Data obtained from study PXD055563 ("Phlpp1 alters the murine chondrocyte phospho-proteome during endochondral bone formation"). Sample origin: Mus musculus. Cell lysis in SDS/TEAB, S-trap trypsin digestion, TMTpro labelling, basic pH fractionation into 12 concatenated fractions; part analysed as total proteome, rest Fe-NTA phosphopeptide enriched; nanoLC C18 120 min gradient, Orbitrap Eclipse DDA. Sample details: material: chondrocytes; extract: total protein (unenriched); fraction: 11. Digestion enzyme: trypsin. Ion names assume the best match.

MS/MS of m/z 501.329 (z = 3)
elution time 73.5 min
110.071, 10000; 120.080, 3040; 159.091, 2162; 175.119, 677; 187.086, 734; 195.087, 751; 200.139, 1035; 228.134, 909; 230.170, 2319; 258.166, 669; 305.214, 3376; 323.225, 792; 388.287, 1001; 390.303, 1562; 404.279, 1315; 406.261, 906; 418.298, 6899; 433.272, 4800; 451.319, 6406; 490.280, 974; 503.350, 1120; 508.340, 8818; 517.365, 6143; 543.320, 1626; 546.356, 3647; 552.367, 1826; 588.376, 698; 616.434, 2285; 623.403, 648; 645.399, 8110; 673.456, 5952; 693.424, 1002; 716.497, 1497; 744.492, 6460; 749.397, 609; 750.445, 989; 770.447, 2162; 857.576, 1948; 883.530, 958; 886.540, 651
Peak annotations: {"451.319": "y1", "508.340": "y2", "645.399": "y3", "886.540": "y6", "418.298": "b1", "517.365": "b2", "616.434": "b3", "673.456": "b4", "744.492": "b5", "857.576": "b6", "390.303": "a1", "716.497": "a5", "195.087": "int. HG", "228.134": "int. VGA", "110.071": "Imm-H", "305.214": "intact tag"}
Peptide: [TMTpro]-LVVGALHGK[TMTpro] (prob. 99%)
Molecular formula: C57[13C]14H122N14[15N]4O16 | Theoretical neutral mass: 1500.9637 Da | Intensity explained: 67% | Bonds covered: 8 of 8 | Neutral mass: 1500.965 Da | Stretches of unproven order: none